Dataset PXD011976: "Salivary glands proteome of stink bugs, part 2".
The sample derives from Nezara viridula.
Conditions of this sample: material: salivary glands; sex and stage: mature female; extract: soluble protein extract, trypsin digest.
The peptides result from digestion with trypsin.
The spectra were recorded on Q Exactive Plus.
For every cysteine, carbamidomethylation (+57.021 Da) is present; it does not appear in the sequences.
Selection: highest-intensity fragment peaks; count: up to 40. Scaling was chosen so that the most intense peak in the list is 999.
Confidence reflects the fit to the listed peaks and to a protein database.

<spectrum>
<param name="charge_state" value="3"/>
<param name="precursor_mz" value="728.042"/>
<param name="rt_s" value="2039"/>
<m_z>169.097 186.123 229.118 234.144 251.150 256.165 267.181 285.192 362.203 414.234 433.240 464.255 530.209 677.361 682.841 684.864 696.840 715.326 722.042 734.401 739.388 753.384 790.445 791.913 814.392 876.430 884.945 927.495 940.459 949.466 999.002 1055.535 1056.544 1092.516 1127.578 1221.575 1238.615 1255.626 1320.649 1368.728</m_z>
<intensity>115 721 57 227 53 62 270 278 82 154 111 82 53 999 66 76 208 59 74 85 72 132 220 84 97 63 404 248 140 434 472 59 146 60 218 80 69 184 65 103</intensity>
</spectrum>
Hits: {"GKVEGEDVLQAEHLPFAQSK": "99%"}
Molecular formula: C96H152N26O32; Monoisotopic mass: 2181.1066 Da; Explained intensity: 88%; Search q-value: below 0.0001; From protein: Cytosol aminopeptidase domain-containing protein (NEZAVI_LOCUS5220, A0A9P0H4J2); Residues: 370-389; Observed mass: 2181.104 Da
Assignments: 169.097 is b2-NH3+ | 186.123 is b2+ | 229.118 is int. VE | 234.144 is y2+ | 251.150 is int. HL | 267.181 is b3-H2O+ | 285.192 is b3+ | 362.203 is y3+ | 414.234 is b4+ | 433.240 is y4+ | 464.255 is y8++ | 677.361 is y6+ | 684.864 is y12++ | 696.840 is b13++ | 715.326 is b7+ | 722.042 is p-H2O+++ | 734.401 is y13++ | 753.384 is b14++ | 790.445 is y7+ | 791.913 is y14++ | 814.392 is b8+ | 876.430 is y16-NH3++ | 884.945 is y16++ | 940.459 is y17-H2O++ | 949.466 is y17++ | 999.002 is y18++ | 1055.535 is b10+ | 1056.544 is y9+ | 1127.578 is y10+ | 1238.615 is y11-NH3+ | 1368.728 is y12+